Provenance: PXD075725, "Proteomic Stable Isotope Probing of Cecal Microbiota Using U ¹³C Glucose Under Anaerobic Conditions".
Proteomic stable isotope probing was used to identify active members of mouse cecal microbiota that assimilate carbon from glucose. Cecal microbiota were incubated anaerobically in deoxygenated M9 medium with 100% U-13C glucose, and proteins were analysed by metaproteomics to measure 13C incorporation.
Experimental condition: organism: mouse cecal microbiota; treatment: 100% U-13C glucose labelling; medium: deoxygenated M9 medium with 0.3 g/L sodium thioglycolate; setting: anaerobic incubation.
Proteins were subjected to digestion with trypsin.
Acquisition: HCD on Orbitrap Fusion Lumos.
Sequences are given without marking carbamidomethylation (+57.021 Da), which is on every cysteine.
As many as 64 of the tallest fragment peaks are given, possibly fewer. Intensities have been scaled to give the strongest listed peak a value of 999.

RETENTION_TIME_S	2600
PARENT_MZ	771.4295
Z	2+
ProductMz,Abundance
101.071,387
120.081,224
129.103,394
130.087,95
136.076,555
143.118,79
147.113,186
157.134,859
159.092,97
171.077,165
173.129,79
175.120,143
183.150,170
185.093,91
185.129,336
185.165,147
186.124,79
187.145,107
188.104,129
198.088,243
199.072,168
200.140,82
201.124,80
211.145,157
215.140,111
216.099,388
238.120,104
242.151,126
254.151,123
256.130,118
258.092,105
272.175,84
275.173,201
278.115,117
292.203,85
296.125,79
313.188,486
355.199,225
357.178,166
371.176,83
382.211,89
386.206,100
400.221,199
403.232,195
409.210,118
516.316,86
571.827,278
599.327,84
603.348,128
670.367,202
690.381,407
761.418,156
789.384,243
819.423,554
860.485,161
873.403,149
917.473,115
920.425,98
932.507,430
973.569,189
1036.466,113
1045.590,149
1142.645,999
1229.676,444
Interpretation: AIQSPLLESSIQGAK
Reliability: 0.99
Mods: none | Formula: C67H116N18O23 | Cleavages seen: 12 of 14 | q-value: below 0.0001 | Measured neutral mass: 1540.844 Da | Order not fixed by the main ion series: A1-I2, G13-A14
Fragment assignments:
mz,ion
101.07,imm Q
129.10,y1-H2O
130.09,y1-NH3
147.11,y1
157.13,a2
183.15,int. PL-CO
185.09,int. SP
185.13,b2
188.10,int. QS-CO
198.09,int. QS-H2O
200.14,y2-H2O
201.12,y2-NH3
211.15,int. PL
216.10,int. QS
242.15,int. IQ
275.17,y3
313.19,b3
382.21,b4-H2O
386.21,y4-NH3
400.22,b4
403.23,y4
516.32,y5
571.83,y11^2
603.35,y6
670.37,y13-H2O^2
690.38,y7
819.42,y8
932.51,y9
1045.59,y10
1142.65,y11
1229.68,y12